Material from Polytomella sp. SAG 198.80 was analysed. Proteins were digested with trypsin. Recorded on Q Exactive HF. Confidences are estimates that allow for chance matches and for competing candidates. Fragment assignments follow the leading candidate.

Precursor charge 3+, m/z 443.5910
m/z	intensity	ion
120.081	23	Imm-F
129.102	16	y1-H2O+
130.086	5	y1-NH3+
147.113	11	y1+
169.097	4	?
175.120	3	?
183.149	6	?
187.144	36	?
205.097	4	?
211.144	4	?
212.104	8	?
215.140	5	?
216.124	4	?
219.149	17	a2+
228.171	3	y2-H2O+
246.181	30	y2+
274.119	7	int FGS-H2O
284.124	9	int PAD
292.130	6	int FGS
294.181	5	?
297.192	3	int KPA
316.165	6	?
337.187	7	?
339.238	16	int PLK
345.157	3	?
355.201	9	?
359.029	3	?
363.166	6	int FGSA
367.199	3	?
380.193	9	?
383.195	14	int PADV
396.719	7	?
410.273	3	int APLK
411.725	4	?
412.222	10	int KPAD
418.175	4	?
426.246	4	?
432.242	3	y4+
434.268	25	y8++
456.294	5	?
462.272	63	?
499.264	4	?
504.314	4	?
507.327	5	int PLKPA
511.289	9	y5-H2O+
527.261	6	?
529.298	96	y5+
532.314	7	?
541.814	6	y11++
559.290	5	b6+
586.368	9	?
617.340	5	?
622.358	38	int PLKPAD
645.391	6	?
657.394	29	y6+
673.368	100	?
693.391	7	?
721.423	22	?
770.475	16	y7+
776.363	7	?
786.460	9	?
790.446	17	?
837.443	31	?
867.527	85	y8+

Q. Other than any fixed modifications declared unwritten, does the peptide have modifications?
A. No, none.

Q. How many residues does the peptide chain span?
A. Number of residues: 13.

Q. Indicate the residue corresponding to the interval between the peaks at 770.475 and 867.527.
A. Difference 97.052, in line with proline (P) (residue mass 97.053).

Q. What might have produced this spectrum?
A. VFGSAPLKPADVK (99%)

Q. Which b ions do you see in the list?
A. b6.

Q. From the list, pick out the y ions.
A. y1, y2, y4, y5, y6, y7, y8 and y11.

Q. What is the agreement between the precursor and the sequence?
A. The calculated m/z equals 443.5906; accordingly, the error equals +0.9 ppm.

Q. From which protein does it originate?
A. Uncharacterized protein (PPAR00522_LOCUS2474, A0A7S0YAP9, Polytomella parva), residues 96 to 108.